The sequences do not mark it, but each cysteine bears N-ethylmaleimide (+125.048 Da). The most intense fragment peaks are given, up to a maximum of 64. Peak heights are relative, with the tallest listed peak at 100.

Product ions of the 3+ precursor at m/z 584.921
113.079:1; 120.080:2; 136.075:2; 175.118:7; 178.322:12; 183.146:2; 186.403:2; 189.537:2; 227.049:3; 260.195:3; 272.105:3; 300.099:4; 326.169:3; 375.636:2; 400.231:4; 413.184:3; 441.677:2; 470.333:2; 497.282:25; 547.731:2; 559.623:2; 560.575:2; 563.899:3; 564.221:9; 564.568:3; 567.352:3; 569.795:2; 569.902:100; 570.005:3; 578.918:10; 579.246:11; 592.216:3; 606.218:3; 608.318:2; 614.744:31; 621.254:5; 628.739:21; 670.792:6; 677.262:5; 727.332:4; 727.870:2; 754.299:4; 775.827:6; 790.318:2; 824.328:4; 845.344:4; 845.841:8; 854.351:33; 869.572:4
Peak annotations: 120.08 imm(F), 175.12 y1, 272.11 a2, 300.10 b2, 400.23 y4, 413.18 b3, 497.28 y5, 547.73 y10²⁺, 578.92 p-H2O³⁺, 579.25 p-NH3³⁺, 621.25 y11²⁺, 670.79 y12²⁺, 727.33 y13²⁺
Best candidate: CALVFGQMNEPPGAR with a calcium ion in place of two protons (+37.947 Da) (unlocalised)
Estimated probability: 90%

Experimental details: Organisms in this study: Yarrowia lipolytica and Rhodotorula toruloides. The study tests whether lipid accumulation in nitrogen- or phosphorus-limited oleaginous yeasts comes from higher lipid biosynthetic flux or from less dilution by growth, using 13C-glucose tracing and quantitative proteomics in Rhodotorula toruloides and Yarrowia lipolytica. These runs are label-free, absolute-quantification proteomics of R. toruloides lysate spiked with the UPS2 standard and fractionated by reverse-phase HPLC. Sample details: strain: IFO0880; material: cells; method: label-free data-dependent acquisition, Orbitrap Fusion Lumos. Digestion protease: trypsin. The spectra were recorded with HCD fragmentation.